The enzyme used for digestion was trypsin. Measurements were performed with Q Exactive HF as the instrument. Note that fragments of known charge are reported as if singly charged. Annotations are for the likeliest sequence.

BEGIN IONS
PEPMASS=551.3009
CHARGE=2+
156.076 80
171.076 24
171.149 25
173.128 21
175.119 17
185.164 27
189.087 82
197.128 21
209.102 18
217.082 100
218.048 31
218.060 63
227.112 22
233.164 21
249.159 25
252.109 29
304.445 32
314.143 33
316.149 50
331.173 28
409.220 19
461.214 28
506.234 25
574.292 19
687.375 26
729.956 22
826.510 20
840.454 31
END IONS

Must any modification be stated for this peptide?
None.

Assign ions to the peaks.
156.076 y1+ | 227.112 y2+ | 314.143 y3+ | 461.214 y4+ | 574.292 y5+ | 687.375 y6+ | 217.082 b2+ | 316.149 b3+ | 209.102 y2-H2O+ | 189.087 a2+

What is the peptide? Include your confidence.
* SEVVILFSAH (0.99)

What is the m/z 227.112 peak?
The peak at m/z 227.112 is y2+: the last 2 residues (AH), charge 1+.

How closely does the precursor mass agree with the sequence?
From the calculated m/z, 551.3006, an error of +0.6 ppm follows.

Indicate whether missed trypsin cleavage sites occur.
Zero missed sites.